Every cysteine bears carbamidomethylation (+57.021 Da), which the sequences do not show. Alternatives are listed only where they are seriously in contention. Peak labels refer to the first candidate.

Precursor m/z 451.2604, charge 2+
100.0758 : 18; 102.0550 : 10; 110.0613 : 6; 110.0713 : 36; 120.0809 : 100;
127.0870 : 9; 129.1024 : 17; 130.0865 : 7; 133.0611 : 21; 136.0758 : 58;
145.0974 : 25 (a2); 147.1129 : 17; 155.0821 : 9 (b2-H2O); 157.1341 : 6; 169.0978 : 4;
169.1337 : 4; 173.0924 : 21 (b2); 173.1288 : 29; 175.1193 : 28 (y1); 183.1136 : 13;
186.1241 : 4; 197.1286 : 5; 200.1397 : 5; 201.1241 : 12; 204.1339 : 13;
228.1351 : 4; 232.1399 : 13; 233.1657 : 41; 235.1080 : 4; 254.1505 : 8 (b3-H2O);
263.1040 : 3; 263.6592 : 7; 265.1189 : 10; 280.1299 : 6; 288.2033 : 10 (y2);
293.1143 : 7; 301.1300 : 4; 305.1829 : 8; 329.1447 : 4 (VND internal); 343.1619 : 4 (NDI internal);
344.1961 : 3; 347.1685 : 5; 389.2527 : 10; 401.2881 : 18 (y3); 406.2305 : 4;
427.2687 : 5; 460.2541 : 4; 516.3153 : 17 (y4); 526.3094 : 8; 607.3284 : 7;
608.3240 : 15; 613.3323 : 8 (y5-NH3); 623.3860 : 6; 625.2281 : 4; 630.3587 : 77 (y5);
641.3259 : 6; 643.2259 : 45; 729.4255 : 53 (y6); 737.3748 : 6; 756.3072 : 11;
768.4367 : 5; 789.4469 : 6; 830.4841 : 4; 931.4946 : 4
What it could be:
1. ATVNDILR	high, 99%
Modifications: none; Molecular formula: C38H68N12O13; Explained intensity: 30%; Backbone bonds with an ion: 6 of 7; Observed mass: 900.506 Da

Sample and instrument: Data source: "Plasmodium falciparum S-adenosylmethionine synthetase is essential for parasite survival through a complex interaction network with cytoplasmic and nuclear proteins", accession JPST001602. Recorded for this sample: organism: Plasmodium falciparum; strain: NF54; extract: streptavidin pull-down of biotinylated proteins; method: nanoLC-MS/MS Orbitrap Exploris 480 DDA positive mode. The sample was digested using trypsin. The technique used to fragment the peptides was HCD.